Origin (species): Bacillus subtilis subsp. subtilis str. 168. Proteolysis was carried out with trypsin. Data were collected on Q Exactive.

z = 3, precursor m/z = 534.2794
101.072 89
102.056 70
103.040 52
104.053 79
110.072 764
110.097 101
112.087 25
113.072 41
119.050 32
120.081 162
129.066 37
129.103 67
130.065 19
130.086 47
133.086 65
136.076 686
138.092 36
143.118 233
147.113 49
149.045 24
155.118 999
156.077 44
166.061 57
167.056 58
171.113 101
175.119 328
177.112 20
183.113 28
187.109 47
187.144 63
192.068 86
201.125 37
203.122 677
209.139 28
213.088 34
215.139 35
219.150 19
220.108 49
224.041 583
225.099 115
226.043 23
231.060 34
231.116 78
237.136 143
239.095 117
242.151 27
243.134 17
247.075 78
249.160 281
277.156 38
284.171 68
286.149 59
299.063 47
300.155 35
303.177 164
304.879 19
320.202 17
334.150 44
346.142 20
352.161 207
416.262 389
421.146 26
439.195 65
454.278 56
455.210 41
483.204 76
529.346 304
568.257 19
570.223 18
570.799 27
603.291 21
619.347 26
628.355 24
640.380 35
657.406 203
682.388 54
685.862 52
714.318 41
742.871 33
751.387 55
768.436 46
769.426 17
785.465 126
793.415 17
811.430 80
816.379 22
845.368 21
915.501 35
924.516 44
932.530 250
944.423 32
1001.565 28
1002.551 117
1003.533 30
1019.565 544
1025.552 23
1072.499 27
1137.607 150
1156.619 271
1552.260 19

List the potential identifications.
1. VMDVHSFQQLLQR: 99%

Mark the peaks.
immonium H 110.072, a2+ 203.122, y8+ 1019.565, y3+ 416.262, y1+ 175.119, y4+ 529.346, y9+ 1156.619, y7+ 932.530, internal-DVH 352.161, y5+ 657.406, y2+ 303.177, immonium F 120.081, internal-VH 237.136, y6+ 785.465, y8-NH3+ 1002.551, internal-HS 225.099, immonium Q 101.072, immonium M 104.053, b2+ 231.116, internal-MD 247.075, internal-MDVH 483.204, internal-DVHS 439.195, y2-NH3+ 286.149, y12++ 751.387, y11++ 685.862, y6-NH3+ 768.436, y5-NH3+ 640.380, y7-NH3+ 915.501, y12-NH3++ 742.871, b8+ 944.423, internal-VH-CO 209.139, y8-H2O+ 1001.565, internal-QL 242.151, b9+ 1072.499, y10-H2O++ 619.347, immonium R-NH3 112.087, y10++ 628.355, b7+ 816.379, b3+ 346.142

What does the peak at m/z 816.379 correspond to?
m/z 816.379 is assigned as b7+, that is, the first 7 residues (VMDVHSF), charge 1+.